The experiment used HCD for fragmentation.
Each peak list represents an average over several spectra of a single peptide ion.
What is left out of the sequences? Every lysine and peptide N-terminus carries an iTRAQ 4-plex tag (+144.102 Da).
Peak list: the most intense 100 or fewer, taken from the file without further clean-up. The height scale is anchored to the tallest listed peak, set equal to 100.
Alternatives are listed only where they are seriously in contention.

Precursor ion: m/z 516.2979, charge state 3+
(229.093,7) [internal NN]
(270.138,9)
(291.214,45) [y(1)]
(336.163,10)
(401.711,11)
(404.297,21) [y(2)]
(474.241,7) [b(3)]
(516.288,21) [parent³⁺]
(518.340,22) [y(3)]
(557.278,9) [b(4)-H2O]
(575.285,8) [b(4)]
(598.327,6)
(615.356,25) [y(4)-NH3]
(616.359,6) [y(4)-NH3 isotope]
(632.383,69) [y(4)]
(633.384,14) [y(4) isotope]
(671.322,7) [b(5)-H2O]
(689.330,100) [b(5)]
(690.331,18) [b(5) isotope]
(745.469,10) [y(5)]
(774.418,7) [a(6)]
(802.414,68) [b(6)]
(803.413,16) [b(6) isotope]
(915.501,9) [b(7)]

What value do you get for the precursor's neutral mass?
A neutral mass of 1545.872 Da follows from (m/z − 1.00728) × 3.

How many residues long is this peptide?
Its length is 11 residues.

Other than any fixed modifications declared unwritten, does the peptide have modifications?
No, nothing to report.

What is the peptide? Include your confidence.
NQSTNLLNNIK
P(correct): 0.99

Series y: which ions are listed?
y1, y2, y3, y4 and y5.